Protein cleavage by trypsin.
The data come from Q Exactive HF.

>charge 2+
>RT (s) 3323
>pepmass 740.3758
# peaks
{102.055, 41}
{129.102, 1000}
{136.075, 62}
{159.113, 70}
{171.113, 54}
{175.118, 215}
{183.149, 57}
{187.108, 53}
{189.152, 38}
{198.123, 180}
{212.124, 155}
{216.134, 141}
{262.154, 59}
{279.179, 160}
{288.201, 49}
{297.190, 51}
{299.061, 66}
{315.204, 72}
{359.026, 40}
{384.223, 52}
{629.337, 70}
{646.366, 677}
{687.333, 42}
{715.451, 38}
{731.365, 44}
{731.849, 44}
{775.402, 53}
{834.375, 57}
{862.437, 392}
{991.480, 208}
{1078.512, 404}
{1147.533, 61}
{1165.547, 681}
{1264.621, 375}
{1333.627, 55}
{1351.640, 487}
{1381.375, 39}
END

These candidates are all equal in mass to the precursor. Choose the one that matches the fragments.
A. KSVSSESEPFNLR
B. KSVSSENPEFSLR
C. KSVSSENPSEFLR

The answer is KSVSSESEPFNLR, option A.

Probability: 0.99
Identified fragments: 102.055 (Imm-E), 159.113 (internal SV-CO), 175.118 (y1), 187.108 (internal SV), 198.123 (b2-H2O), 216.134 (b2), 288.201 (y2), 297.190 (b3-H2O), 315.204 (b3), 384.223 (b4-H2O), 629.337 (y5-NH3), 646.366 (y5), 687.333 (b7-H2O), 731.365 (p-H2O^2), 731.849 (p-NH3^2), 775.402 (y6), 834.375 (b8), 862.437 (y7), 991.480 (y8), 1078.512 (b10), 1147.533 (y10-H2O), 1165.547 (y10), 1264.621 (y11), 1333.627 (y12-H2O), 1351.640 (y12)